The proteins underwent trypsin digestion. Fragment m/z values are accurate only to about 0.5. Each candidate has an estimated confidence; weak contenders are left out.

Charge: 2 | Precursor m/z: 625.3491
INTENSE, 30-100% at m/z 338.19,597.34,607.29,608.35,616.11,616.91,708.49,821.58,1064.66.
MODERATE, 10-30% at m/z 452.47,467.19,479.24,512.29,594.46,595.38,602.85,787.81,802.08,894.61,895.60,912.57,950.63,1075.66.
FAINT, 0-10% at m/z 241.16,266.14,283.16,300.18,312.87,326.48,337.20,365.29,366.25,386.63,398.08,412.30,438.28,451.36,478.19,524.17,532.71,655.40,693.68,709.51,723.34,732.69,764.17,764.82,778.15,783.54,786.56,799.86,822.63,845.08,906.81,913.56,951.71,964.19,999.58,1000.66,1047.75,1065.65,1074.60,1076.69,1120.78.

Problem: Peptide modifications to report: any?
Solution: Yes, carbamidomethylation on the N-terminus.

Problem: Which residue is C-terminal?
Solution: R = arginine.

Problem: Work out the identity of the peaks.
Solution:
mz,ion
338.19,y2 +YR
467.19,y3 +E
595.38,y4 +K
708.49,y5 +I
821.58,y6 +I
950.63,y7 +E
1064.66,y8 +N
300.18,b2 +(cam)-KN
655.40,b5 +EII
783.54,b6 +K
912.57,b7 +E
1075.66,b8 +Y
283.16,b2-NH3
412.30,b3-NH3
894.61,b7-H2O
616.11,p-H2O²⁺
709.51,y5 isotope
822.63,y6 isotope
913.56,b7 isotope
951.71,y7 isotope
1065.65,y8 isotope
1076.69,b8 isotope

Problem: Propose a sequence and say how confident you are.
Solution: (cam)-KNEIIKEYR
Match probability: 0.90

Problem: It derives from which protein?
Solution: Small ribosomal subunit protein uS15 (rpsO, A6QGH2), residues 8 to 16.